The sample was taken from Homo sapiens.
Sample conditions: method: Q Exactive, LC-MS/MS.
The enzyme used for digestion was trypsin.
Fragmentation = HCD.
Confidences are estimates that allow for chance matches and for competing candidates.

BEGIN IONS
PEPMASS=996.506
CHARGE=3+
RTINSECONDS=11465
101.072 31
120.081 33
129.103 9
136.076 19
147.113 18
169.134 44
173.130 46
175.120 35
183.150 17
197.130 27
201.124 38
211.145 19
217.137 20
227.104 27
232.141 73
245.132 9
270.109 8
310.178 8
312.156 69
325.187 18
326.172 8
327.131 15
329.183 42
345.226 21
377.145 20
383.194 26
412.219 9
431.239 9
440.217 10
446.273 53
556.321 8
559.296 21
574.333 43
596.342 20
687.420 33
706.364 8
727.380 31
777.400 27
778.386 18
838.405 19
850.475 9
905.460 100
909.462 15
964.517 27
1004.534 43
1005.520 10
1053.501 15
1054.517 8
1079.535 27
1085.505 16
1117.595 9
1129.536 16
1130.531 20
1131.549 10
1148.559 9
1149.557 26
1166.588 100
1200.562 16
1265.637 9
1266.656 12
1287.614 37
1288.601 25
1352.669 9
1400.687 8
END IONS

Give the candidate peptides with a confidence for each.
TVQPVAMGPDGLPVDASSVSN[+0.9840]NYIQTLGR
Posterior probability: 0.90
Alternative assignments: TVQPVAMGPDGLPVDASSVSNN[+0.9840]YIQTLGR, 0.10
Localization is not certain.

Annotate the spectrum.
* 175.120 = y1
* 232.141 = y2
* 345.226 = y3
* 446.273 = y4
* 574.333 = y5
* 687.420 = y6
* 850.475 = y7
* 964.517 = y8
* 1079.535 = y9
* 1265.637 = y11
* 1352.669 = y12
* 201.124 = b2
* 329.183 = b3
* 596.342 = b6
* 727.380 = b7
* 1053.501 = b11
* 1166.588 = b12
* 556.321 = y5-H2O
* 312.156 = b3-NH3
* 1149.557 = b12-NH3
* 173.130 = a2
* 169.134 = int. PV-CO
* 183.150 = int. LP-CO
* 197.130 = int. PV
* 211.145 = int. LP
* 270.109 = int. GPD
* 325.187 = int. VQP
* 327.131 = int. GPDG
* 383.194 = int. PDGL
* 101.072 = immonium Q
* 136.076 = immonium Y

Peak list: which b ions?
b2, b3, b6, b7, b11 and b12.

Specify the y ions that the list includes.
y1, y2, y3, y4, y5, y6, y7, y8, y9, y11 and y12.

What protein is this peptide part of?
Catenin delta-1 (CTNND1, O60716), residues 152 to 180.

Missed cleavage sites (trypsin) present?
Missed cleavages: none.